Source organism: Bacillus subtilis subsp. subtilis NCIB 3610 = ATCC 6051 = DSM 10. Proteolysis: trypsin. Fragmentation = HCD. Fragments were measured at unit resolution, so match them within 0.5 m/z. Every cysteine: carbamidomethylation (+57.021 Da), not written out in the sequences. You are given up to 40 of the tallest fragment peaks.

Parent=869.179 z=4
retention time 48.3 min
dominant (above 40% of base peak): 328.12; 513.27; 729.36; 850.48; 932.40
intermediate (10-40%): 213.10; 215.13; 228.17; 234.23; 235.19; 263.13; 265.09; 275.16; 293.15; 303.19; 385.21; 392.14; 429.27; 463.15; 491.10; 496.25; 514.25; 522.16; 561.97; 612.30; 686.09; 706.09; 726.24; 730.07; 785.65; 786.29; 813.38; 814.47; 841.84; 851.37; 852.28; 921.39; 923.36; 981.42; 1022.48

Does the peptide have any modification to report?
No modification to report.

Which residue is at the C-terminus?
It is lysine (K).

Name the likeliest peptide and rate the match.
VKWDQTYTPDDYVYEISQDNSLSNVPLRK
Estimated confidence: confident, 99%

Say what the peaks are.
303.19  y2
513.27  y4
612.30  y5
726.24  y6
813.38  y7
686.09  y12++
729.36  y13++
850.48  y15++
932.40  y16++
981.42  y17++
228.17  b2
265.09  b4++
921.39  b7
1022.48  b8
496.25  y4-NH3
785.65  y20+++ or y14++
514.25  y4 M+1
814.47  y7 M+1

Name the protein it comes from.
D-alanyl-D-alanine carboxypeptidase DacA (dacA, P08750), residues 86 to 114.